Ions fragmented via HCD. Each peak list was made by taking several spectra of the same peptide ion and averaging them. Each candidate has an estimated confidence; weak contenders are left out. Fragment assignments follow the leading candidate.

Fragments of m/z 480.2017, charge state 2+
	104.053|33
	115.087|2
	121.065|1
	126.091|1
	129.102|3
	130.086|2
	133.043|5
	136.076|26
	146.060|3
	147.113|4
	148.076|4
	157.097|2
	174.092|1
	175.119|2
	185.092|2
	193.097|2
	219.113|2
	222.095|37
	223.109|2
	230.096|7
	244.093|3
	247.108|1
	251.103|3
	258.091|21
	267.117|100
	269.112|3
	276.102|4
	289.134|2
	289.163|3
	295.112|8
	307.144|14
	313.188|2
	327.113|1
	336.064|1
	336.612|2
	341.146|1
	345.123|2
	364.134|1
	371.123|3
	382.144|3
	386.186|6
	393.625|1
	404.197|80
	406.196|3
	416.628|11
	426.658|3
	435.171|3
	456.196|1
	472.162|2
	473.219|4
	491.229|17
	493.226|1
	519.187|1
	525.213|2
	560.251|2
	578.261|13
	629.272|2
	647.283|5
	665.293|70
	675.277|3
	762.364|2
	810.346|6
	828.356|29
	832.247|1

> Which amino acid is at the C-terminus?
K, lysine.

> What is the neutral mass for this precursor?
M = (m/z − 1.00728) × 2 = 958.389 Da.

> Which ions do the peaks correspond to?
147.113 → y1 +K
307.144 → y2 +C[Carbamidomethyl]
404.197 → y3 +P
491.229 → y4 +S
578.261 → y5 +S
665.293 → y6 +S
828.356 → y7 +Y
295.112 → b2 +MY
382.144 → b3 +S
129.102 → y1-H2O
130.086 → y1-NH3
289.134 → y2-H2O
386.186 → y3-H2O
473.219 → y4-H2O
560.251 → y5-H2O
647.283 → y6-H2O
810.346 → y7-H2O
364.134 → b3-H2O
267.117 → a2
157.097 → int SP-CO
185.092 → int SP
223.109 → int YS-CO
230.096 → int PC[Carbamidomethyl]-CO
251.103 → int YS
258.091 → int PC[Carbamidomethyl]
327.113 → int SPC[Carbamidomethyl]-H2O
345.123 → int SPC[Carbamidomethyl]
104.053 → immonium M
133.043 → immonium C(cam)
136.076 → immonium Y

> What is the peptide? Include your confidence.
MYSSSPC[Carbamidomethyl]K - 99%

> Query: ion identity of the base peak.
m/z 267.117 is due to a2, that is, the first 2 residues (MY), charge 1+, minus CO.

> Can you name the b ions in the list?
b2 and b3.

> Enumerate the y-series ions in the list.
y1, y2, y3, y4, y5, y6 and y7.

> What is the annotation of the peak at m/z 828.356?
Peak at m/z 828.356, assigned y7: the last 7 residues (YSSSPCK), charge 1+.